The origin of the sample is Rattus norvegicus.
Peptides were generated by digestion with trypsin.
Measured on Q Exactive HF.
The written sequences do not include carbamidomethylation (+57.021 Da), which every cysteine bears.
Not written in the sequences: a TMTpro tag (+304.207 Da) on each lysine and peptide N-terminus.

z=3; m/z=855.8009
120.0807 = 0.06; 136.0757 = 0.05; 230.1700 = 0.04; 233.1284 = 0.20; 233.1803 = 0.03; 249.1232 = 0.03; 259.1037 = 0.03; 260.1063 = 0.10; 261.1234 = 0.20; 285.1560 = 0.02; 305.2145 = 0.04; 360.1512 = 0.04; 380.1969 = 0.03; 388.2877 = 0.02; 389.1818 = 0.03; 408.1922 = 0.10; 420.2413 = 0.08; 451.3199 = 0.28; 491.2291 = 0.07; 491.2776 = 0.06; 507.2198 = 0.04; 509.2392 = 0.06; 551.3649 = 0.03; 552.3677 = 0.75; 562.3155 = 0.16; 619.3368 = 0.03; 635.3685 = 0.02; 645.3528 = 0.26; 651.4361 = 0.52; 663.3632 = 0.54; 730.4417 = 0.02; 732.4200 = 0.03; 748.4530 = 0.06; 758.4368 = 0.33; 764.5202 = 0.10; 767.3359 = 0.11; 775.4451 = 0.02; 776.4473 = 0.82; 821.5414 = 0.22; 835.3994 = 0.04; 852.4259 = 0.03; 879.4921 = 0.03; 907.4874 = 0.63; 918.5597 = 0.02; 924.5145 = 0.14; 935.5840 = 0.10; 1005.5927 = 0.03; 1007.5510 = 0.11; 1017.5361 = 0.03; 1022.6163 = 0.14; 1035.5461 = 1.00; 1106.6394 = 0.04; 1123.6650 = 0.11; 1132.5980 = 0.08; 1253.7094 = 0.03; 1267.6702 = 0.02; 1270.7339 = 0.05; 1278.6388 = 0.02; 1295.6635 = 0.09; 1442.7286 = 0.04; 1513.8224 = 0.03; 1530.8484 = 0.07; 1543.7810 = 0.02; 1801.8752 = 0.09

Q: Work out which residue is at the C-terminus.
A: Lysine (K)

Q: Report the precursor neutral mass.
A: In daltons, 2564.381, from (m/z − 1.00728) × 3.

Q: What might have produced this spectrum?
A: DAATIMQPYFTSNGLVTK - 0.99

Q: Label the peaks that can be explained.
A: y1 = 451.32, y2 = 552.37, y3 = 651.44, y4 = 764.52, y5 = 821.54, y6 = 935.58, y7 = 1022.62, y8 = 1123.67, y9 = 1270.73, y11 = 1530.85, b1 = 420.24, b2 = 491.28, b3 = 562.32, b4 = 663.36, b5 = 776.45, b6 = 907.49, b7 = 1035.55, b8 = 1132.60, b9 = 1295.66, b10 = 1442.73, b11 = 1543.78, b14 = 1801.88, y6-NH3 = 918.56, y7-NH3 = 1005.59, y8-NH3 = 1106.64, y9-NH3 = 1253.71, y11-NH3 = 1513.82, b4-H2O = 645.35, b5-H2O = 758.44, b7-H2O = 1017.54, b9-NH3 = 1278.64, a4 = 635.37, a5 = 748.45, a6 = 879.49, a7 = 1007.55, a9 = 1267.67, internal PY-CO = 233.13, internal FT = 249.12, internal SNG = 259.10, internal MQ = 260.11, internal PY = 261.12, internal NGL = 285.16, internal TSNG = 360.15, internal QPY = 389.18, internal PYF = 408.19, internal PYFT = 509.24, immonium F = 120.08, immonium Y = 136.08, whole tag = 305.21

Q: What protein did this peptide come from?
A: Cytoplasmic dynein 1 heavy chain 1 (Dync1h1, P38650), residues 2416 to 2433 (shared; other genes: 1).

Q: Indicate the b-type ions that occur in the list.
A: b1, b2, b3, b4, b5, b6, b7, b8, b9, b10, b11 and b14.